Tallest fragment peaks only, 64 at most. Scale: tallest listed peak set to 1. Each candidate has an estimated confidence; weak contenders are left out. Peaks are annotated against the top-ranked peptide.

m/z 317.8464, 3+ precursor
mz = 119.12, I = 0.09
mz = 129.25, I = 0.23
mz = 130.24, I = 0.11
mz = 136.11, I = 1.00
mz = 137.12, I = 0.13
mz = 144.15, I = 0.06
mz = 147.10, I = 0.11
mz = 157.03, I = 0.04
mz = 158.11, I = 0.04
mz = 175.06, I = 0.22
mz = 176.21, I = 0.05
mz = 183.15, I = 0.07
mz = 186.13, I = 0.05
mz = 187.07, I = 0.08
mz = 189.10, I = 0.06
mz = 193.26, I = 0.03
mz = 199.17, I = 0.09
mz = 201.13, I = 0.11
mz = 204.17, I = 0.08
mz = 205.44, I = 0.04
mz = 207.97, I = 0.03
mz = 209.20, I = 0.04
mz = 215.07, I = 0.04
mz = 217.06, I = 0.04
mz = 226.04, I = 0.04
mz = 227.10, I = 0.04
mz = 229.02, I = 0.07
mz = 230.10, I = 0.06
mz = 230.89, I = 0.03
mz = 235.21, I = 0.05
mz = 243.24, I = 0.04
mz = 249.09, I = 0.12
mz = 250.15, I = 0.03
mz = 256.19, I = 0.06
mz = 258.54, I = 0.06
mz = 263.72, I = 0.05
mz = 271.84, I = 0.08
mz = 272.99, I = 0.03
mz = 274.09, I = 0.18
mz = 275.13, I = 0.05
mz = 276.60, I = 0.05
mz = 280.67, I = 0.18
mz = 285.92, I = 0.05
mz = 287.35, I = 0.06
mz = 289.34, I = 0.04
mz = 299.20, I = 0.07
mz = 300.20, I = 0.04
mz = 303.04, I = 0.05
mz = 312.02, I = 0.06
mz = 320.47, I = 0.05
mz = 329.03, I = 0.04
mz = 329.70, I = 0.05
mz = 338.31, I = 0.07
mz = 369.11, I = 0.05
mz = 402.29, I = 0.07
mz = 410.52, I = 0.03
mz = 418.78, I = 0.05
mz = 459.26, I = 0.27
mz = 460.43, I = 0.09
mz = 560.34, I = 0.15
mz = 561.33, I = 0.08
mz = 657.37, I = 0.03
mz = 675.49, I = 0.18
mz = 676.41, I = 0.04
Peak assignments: imm(Y) = 136.11 | y(1)+ = 175.06 | a(2)+ = 249.09 | y(2)-H2O+ = 256.19 | y(5)-H2O++ = 271.84 | y(2)+ = 274.09 | y(5)++ = 280.67 | y(3)+ = 402.29 | y(4)+ = 459.26 | y(4)+ 13C = 460.43 | y(5)+ = 560.34 | y(6)+ = 675.49 | y(6)+ 13C = 676.41
Best candidate: YIDTGKVR
Match confidence: 99%
Other possibilities: none
Modifications: none | Theoretical neutral mass: 950.5185 Da | Mass error: -1.2 ppm | Cleavages seen: 6 of 7 | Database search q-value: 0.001

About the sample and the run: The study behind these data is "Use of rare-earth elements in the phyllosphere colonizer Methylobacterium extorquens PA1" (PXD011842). Taxonomy: Methylorubrum extorquens PA1. Sample conditions: strain: PA1; material: bacterial cells. Digestion: trypsin. Spectra were recorded on Orbitrap Fusion using HCD fragmentation. The fragment scans are low resolution (about ±0.5 m/z).